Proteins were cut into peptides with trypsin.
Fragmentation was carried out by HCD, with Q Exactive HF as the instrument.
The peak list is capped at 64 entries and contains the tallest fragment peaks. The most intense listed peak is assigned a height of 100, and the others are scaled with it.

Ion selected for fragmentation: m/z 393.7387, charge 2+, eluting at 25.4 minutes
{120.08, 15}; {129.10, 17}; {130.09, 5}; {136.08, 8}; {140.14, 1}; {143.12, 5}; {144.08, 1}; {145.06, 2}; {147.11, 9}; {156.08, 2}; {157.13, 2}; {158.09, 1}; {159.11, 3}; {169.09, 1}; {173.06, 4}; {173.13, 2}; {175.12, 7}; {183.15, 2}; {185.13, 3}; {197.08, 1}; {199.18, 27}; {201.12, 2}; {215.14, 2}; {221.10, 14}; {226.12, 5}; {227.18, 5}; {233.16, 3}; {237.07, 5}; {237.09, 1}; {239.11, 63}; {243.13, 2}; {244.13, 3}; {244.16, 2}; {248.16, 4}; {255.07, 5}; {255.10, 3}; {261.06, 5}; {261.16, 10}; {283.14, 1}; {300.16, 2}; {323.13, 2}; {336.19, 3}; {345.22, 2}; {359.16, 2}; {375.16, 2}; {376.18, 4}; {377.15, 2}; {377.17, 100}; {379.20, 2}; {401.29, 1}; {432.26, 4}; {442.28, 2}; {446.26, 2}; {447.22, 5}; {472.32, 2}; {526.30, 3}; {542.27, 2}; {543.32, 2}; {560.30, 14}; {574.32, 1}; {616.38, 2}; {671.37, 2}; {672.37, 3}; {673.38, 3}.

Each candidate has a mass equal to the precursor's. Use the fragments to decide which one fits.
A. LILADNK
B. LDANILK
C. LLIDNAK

The peptide is LILADNK (A). For the b and y ions, the match counts are 7 for A, 4 for B and 5 for C.

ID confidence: 99%
Peak identities:
| m/z | ion |
|---|---|
| 147.11 | y1 |
| 261.16 | y2 |
| 376.18 | y3 |
| 447.22 | y4 |
| 560.30 | y5 |
| 673.38 | y6 |
| 227.18 | b2 |
| 129.10 | y1-H2O |
| 130.09 | y1-NH3 |
| 244.13 | y2-NH3 |
| 359.16 | y3-NH3 |
| 199.18 | a2 |
| 300.16 | internal LAD |